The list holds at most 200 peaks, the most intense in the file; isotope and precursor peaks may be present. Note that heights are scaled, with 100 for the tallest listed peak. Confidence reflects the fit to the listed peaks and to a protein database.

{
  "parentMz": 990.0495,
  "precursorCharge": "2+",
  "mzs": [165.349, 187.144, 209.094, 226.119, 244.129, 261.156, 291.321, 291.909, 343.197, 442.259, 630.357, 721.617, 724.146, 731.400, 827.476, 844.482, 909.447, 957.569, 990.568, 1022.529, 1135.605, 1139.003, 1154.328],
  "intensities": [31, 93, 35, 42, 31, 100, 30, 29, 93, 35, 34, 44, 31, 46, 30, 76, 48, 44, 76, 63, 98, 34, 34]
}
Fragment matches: 187.144 (a2); 244.129 (y2-NH3); 261.156 (y2); 343.197 (b3); 442.259 (b4); 630.357 (y7); 731.400 (y8); 827.476 (y9-NH3); 844.482 (y9); 909.447 (b8); 957.569 (y10); 1022.529 (b9); 1135.605 (b10)
ID: TIQVENSHLILTGAGALNK (very likely, 90%)
Molecular formula: C86H147N25O28 | Calculated mass: 1978.0847 Da | Precursor error: -0.1 ppm | Intensity explained: 67% | Bonds covered: 8 of 18 | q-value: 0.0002 | Species: Homo sapiens | Observed mass: 1978.084 Da | Residues whose order the peaks leave open: T1-Q3, E5-H8, G13-L17, N18-K19

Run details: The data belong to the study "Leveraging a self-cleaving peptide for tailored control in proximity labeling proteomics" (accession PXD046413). Taxonomy: Homo sapiens. The sample: material: cells; extract: streptavidin pull-down of biotinylated proteins. Enzyme: trypsin. What were the spectra measured on? Q Exactive HF. Fragment peaks have been charge-reduced to 1+ wherever their charge could be determined.